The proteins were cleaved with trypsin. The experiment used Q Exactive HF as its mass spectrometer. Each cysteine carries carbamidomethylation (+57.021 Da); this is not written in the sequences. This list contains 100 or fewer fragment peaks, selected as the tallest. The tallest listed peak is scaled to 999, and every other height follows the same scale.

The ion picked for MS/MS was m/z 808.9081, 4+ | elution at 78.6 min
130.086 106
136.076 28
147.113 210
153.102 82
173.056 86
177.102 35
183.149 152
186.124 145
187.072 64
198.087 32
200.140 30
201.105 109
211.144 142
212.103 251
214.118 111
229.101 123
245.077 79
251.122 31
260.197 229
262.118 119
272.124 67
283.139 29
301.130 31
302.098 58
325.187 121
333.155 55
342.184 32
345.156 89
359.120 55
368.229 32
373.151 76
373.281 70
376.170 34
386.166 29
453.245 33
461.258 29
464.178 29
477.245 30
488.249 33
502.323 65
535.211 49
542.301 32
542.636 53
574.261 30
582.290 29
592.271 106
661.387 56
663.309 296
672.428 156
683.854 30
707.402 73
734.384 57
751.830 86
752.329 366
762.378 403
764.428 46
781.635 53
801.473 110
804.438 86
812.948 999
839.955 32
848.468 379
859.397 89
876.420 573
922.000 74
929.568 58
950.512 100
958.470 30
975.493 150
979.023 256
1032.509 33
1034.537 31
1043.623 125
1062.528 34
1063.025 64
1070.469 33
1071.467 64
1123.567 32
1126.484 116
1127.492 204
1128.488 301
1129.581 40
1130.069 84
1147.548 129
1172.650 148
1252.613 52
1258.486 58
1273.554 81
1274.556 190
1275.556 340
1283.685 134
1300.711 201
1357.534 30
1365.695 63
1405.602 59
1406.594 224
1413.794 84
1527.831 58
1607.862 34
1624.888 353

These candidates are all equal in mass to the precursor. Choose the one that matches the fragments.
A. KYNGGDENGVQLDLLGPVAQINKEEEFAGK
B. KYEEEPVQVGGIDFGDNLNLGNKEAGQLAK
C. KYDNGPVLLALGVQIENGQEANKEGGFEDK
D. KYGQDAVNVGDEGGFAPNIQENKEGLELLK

Option D. Matched ions (b and y): 3 for A, 1 for B, 1 for C and 29 for D.

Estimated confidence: very high
Ions assigned: 130.086: y1-NH3 | 136.076: imm. Y | 147.113: y1 | 173.056: int GD | 186.124: int VN-CO | 187.072: int DA | 212.103: int PN | 214.118: int VN | 245.077: int DE | 260.197: y2 | 262.118: int GGF | 272.124: int VGD | 283.139: int APN | 302.098: int GDE | 325.187: int PNI | 333.155: int GGFA | 359.120: int GDEG | 373.281: y3 | 386.166: int NVGD | 453.245: int PNIQ | 464.178: int YGQD | 477.245: b4 | 488.249: b9 2+ | 502.323: y4 | 542.301: y14 3+ | 542.636: y14 3+ isotope | 582.290: int PNIQE | 592.271: b5 | 663.309: b6 | 672.428: y6 | 707.402: y12 2+ | 734.384: a7 | 762.378: b7 | 764.428: y13 2+ | 801.473: y7 | 804.438: y14-NH3 2+ | 812.948: y14 2+ | 839.955: y15-NH3 2+ | 848.468: y15 2+ | 859.397: b8-NH3 | 876.420: b8 | 922.000: y16 2+ | 929.568: y8 | 950.512: y17 2+ | 958.470: b9-NH3 | 975.493: b9 | 979.023: y18 2+ | 1032.509: b10 | 1034.537: y19-H2O 2+ | 1147.548: b11 | 1172.650: y10 | 1283.685: y11-NH3 | 1300.711: y11 | 1413.794: y12 | 1527.831: y13 | 1607.862: y14-NH3 | 1624.888: y14